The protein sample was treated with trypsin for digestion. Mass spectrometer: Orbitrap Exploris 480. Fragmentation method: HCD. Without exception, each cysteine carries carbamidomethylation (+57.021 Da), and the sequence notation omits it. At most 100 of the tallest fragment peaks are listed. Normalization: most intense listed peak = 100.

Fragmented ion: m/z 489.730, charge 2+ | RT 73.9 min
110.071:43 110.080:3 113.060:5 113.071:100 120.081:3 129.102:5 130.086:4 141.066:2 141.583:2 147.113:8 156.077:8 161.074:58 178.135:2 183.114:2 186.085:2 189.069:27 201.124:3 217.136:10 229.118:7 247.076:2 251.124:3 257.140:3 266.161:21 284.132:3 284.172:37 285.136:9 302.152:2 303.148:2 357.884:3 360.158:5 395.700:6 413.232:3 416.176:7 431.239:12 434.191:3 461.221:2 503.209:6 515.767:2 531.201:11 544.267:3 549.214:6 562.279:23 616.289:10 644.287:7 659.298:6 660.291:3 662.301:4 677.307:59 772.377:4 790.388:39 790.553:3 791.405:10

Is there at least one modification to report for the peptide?
No, none to report.

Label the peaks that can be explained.
y1 +K = 147.11, y2 +H = 284.17, y3 +F = 431.24, y4 +M = 562.28, y5 +D = 677.31, y6 +I = 790.39, y6++ = 395.70, y7++ +M = 461.22, b2 +GM = 189.07, b3 +I = 302.15, y1-H2O = 129.10, y1-NH3 = 130.09, y2-H2O = 266.16, y3-H2O = 413.23, y4-H2O = 544.27, y5-H2O = 659.30, y6-H2O = 772.38, a2 = 161.07, internal ID-CO = 201.12, internal ID = 229.12, internal DM = 247.08, internal FH-CO = 257.14, internal FH = 285.14, internal MID = 360.16, internal MFH = 416.18, internal DMFH = 531.20, H immonium = 110.07, F immonium = 120.08

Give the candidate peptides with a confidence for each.
1. GMIDMFHK | 0.99

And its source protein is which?
Protein S100-A7A (S100A7A, Q86SG5), residues 12 to 19; number of other genes with the same peptide: 1.

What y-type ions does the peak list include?
y1, y2, y3, y4, y5, y6 and y7.